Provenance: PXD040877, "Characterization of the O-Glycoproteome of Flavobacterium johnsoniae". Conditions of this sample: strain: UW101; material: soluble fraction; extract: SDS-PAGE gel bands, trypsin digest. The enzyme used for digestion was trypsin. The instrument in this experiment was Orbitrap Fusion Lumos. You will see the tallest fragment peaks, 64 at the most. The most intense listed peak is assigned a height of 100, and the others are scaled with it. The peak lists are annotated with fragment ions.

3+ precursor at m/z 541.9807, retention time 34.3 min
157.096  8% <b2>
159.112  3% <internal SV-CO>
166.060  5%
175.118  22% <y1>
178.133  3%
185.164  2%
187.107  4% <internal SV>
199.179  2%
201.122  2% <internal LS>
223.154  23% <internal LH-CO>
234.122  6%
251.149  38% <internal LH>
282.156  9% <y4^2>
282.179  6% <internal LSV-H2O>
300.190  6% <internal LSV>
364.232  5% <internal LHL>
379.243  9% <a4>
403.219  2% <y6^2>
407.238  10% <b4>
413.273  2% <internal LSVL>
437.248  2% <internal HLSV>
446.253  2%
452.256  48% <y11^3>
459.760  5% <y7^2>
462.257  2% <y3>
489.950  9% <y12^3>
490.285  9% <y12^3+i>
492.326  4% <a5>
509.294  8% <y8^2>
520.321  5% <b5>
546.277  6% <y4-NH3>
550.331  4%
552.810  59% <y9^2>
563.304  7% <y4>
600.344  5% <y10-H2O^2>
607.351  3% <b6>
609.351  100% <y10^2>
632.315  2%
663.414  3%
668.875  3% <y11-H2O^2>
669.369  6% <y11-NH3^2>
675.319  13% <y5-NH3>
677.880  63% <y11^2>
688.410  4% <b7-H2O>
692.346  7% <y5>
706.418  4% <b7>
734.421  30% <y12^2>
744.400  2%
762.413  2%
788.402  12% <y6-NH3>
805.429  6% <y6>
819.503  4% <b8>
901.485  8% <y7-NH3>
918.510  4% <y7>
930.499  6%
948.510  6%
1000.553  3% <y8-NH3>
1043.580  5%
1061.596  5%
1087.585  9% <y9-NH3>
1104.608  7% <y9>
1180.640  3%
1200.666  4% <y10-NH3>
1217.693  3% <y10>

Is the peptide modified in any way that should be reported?
No reportable modification.

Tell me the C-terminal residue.
Arginine, symbol R.

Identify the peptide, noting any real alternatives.
GVLHLSVLIETMRR
Conf.: 0.99